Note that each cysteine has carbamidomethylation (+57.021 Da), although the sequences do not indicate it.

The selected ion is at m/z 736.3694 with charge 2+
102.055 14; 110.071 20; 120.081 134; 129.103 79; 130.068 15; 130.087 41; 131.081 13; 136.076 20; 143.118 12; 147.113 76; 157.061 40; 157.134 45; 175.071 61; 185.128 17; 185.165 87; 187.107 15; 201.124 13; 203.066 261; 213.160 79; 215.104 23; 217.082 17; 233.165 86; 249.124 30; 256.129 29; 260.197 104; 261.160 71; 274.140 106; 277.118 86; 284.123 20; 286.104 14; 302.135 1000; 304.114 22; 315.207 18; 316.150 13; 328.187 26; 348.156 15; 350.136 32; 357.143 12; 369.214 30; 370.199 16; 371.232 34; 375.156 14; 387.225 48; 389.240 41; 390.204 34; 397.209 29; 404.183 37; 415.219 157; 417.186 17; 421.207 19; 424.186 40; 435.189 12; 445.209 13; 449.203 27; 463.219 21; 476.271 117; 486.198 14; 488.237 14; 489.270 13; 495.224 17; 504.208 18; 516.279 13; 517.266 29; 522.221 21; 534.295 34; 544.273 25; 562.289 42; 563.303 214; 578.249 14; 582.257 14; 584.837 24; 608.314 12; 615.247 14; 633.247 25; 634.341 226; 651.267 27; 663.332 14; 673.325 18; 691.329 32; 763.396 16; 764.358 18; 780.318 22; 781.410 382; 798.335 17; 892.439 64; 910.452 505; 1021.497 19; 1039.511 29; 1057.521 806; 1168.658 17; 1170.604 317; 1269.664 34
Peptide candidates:
1. SDVLFEFASSELK, 99%
PTMs: none; Elemental formula: C67H102N14O23; Precursor error: +0.0 ppm; Bond coverage: 11 of 12; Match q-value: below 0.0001; Source protein: Outer membrane protein A (ompA, A0A6L9JDQ2); Organism: Photorhabdus laumondii; Measured neutral mass: 1470.724 Da
Peak annotations: 102.055 (imm(E)), 120.081 (imm(F)), 129.103 (y1-18), 130.087 (y1-17), 147.113 (y1), 175.071 (a2), 185.165 (int. VL-28), 187.107 (int. DV-28), 203.066 (b2), 213.160 (int. VL), 215.104 (int. DV), 217.082 (int. SE), 233.165 (int. LF-28), 249.124 (int. FE-28), 260.197 (y2), 261.160 (int. LF), 274.140 (a3), 277.118 (int. FE), 284.123 (b3-18), 286.104 (int. SSE-18), 302.135 (b3), 304.114 (int. SSE), 328.187 (int. DVL), 348.156 (int. EFA), 371.232 (y3-18), 375.156 (int. ASSE), 387.225 (a4), 389.240 (y3), 390.204 (int. LFE), 397.209 (b4-18), 415.219 (b4), 424.186 (int. FEF), 435.189 (int. EFAS), 476.271 (y4), 489.270 (int. VLFE), 495.224 (int. FEFA), 534.295 (a5), 544.273 (b5-18), 562.289 (b5), 563.303 (y5), 634.341 (y6), 663.332 (a6), 673.325 (b6-18), 691.329 (b6), 763.396 (y7-18), 781.410 (y7), 892.439 (y8-18), 910.452 (y8), 1039.511 (y9-18), 1057.521 (y9), 1170.604 (y10), 1269.664 (y11)

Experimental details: Biological source: Photorhabdus laumondii. The peptides come from proteins digested with trypsin. The instrument in this experiment was Q Exactive.